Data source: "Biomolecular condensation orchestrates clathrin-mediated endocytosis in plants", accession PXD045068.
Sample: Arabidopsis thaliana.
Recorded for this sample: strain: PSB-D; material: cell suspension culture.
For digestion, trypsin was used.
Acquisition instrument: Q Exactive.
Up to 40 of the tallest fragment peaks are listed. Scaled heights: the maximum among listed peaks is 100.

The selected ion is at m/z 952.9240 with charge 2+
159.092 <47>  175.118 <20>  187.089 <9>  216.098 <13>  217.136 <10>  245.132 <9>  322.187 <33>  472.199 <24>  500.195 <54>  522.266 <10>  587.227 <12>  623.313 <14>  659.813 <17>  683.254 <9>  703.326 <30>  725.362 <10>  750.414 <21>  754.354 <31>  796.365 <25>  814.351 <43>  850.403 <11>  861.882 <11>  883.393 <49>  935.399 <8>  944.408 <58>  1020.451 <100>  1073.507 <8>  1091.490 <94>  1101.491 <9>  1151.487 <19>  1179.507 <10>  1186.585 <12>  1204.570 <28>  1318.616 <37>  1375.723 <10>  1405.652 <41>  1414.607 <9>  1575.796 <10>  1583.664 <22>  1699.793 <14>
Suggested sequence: [Gln->pyro-Glu]-QAMWSNLAHEMTAEFR
Posterior probability: 0.99
Mods: cyclisation to pyroglutamate on the N-terminus
Molecular formula: C83H121N23O25S2
Theoretical neutral mass: 1903.8345 Da
Precursor error: -0.6 ppm
Intensity explained: 83%
Residues whose order the peaks leave open: Q1-A2, A13-E14
Explained peaks: 159.09 is imm W | 175.12 is y1 | 322.19 is y2 | 472.20 is a4 | 500.20 is b4 | 522.27 is y4 | 587.23 is b5 | 623.31 is y5 | 659.81 is y11^2+ | 683.25 is b6-18 | 703.33 is y12^2+ | 754.35 is y6 | 796.37 is y13^2+ | 814.35 is b7 | 861.88 is y14^2+ | 883.39 is y7 | 944.41 is p-17^2+ | 1020.45 is y8 | 1091.49 is y9 | 1151.49 is b10 | 1204.57 is y10 | 1318.62 is y11 | 1405.65 is y12 | 1583.66 is b14